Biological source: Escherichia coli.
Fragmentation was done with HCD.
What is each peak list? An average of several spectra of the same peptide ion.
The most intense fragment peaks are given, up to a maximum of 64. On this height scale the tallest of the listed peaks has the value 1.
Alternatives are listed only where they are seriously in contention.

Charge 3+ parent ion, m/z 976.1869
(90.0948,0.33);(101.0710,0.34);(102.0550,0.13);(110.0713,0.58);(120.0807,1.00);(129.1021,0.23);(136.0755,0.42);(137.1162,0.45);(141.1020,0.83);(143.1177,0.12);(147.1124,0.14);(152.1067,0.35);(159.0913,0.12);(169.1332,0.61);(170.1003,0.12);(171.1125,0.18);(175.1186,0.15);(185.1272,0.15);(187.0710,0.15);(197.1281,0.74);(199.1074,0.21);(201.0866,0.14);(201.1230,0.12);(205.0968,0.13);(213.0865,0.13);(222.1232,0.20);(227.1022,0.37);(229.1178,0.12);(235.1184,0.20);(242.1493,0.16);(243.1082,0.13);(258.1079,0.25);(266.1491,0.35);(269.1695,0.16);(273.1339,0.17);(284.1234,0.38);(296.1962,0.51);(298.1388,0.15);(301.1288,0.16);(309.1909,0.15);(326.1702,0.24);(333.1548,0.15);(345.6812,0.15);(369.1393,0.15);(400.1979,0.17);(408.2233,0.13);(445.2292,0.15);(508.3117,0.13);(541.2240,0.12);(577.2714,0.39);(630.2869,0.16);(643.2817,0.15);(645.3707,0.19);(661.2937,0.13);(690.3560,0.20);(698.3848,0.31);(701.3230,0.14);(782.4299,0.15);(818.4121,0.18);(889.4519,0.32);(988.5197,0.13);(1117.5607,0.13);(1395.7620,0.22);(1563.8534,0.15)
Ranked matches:
1. FGQGEAAPVVAPAPAPAPEVQTK[+68.0262]HFTLK (0.90)
PTMs: crotonylation on K23
Calculated monoisotopic mass: 2925.5389 Da
Matched intensity: 37%
From protein: Outer membrane protein A (ompA, P0A910)
Location: 191-218
Organism: Escherichia coli
Labelled peaks: 101.0710 Imm-Q | 102.0550 Imm-E | 110.0713 Imm-H | 120.0807 Imm-F | 129.1021 y1-H2O | 147.1124 y1 | 205.0968 b2 | 243.1082 internal-GQG | 258.1079 internal-GEA | 266.1491 internal-PAP | 296.1962 internal-PVV | 298.1388 internal-APE | 326.1702 internal-PEV | 333.1548 b3 | 508.3117 y4 | 643.2817 b7-H2O | 645.3707 y5 | 661.2937 b7 | 698.3848 y11 2+ | 782.4299 y13 2+ | 1395.7620 y11 | 1563.8534 y13